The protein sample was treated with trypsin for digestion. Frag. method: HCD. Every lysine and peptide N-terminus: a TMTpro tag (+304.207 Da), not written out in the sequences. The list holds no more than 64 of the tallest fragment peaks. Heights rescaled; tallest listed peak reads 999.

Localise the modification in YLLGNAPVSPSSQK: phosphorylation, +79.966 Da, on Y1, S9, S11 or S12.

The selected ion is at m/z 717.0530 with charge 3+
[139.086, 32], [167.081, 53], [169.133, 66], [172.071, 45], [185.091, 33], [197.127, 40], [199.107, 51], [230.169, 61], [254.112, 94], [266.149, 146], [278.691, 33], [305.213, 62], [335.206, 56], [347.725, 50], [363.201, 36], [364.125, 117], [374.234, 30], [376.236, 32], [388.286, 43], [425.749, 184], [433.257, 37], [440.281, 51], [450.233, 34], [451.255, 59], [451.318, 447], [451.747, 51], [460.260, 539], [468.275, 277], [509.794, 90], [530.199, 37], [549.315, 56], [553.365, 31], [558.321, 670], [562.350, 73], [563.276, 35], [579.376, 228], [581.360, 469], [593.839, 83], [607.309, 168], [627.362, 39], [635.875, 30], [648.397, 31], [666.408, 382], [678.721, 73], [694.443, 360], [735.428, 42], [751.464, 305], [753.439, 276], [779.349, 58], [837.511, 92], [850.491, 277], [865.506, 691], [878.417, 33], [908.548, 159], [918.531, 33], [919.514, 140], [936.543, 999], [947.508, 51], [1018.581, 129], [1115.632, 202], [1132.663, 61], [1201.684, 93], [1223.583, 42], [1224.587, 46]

y5^2+ at 425.749, y4 at 753.439 and y5 at 850.491 can be matched with the modification on S9, but not with it on S11. On the basis of y3 at 666.408, y4 at 753.439 and y5 at 850.491, the site that fits is S9, not S12. b2 at 581.360, b5 at 865.506 and b6 at 936.543: consistent with S9, not with Y1. YLLGNAPVS(ph)PSSQK, with S9 as the site.

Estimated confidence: near certain
Fragment matches: y1 +K (451.318) | y2 +Q (579.376) | y3 +S (666.408) | y4 +S (753.439) | y5 +P (850.491) | y5^2+ (425.749) | y8^2+ +PVS(ph) (607.309) | b1 +Y (468.275) | b2 +L (581.360) | b3 +L (694.443) | b4 +G (751.464) | b5 +N (865.506) | b6 +A (936.543) | b8 +PV (1132.663) | y2-NH3 (562.350) | y3-H2O (648.397) | y4-H2O (735.428) | y6-H3PO4^2+ (460.260) | y7-H3PO4 (1018.581) | y7-H3PO4^2+ (509.794) | y8-H3PO4^2+ (558.321) | y9-H3PO4^2+ (593.839) | b6-H2O (918.531) | b6-NH3 (919.514) | b8-NH3 (1115.632) | b9-H3PO4 (1201.684) | a1 (440.281) | a2 (553.365) | a5 (837.511) | a6 (908.548) | PS-H2O internal (167.081) | PV-CO internal (169.133) | GN internal (172.071) | PS internal (185.091) | PV internal (197.127) | PVS(ph) internal (364.125) | whole tag (305.213)